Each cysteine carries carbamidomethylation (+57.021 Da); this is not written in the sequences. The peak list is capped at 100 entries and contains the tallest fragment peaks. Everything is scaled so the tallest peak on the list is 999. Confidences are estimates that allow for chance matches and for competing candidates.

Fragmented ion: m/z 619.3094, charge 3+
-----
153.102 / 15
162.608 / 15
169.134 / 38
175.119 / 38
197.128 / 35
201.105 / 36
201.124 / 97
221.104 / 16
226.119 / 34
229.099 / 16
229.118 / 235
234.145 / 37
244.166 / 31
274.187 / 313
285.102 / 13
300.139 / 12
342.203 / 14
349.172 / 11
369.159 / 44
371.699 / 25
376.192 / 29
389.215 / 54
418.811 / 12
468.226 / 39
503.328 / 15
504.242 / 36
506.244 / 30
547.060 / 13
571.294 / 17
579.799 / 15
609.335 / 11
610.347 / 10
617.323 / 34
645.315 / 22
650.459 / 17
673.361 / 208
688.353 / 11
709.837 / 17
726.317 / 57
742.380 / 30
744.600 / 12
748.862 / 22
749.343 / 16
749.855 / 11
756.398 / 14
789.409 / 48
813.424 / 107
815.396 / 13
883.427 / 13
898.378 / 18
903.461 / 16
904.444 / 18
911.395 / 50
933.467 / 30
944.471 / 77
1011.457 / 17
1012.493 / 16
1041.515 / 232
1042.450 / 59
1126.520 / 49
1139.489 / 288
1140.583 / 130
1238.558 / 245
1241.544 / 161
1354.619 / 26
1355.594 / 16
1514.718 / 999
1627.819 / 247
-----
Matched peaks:
175.119	y1 +R
274.187	y2 +V
389.215	y3 +D
504.242	y4 +N(+0.98)
617.323	y5 +L
789.409	y7 +TA
904.444	y8 +D
645.315	y12^2+
1514.718	y14 +PQ
1627.819	y15 +L
229.118	b2 +VE
342.203	b3 +L
748.862	y14-H2O^2+
749.343	y14-NH3^2+
468.226	b9-NH3^2+
201.124	a2
226.119	int. PQ
Proposed sequence: VELPQGRGDDTALN(+0.98)DVR [near certain]
PTMs: deamidation on N14; Formula: C76H126N24O30; Error: -0.4 ppm; Intensity explained: 48%; Cleavages seen: 10 of 16; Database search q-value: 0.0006; Precursor neutral mass: 1854.906 Da; Order not shown by the fragments: V1-E2, P4-Q5, G6-D9, T11-A12

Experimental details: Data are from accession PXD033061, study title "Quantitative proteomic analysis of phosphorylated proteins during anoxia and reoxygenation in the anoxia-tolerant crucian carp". Organism(s): Carassius carassius. The sample: material: brain; extract: phosphopeptides (TiO2 enrichment). Proteins were cut into peptides with trypsin. Acquired on Q Exactive.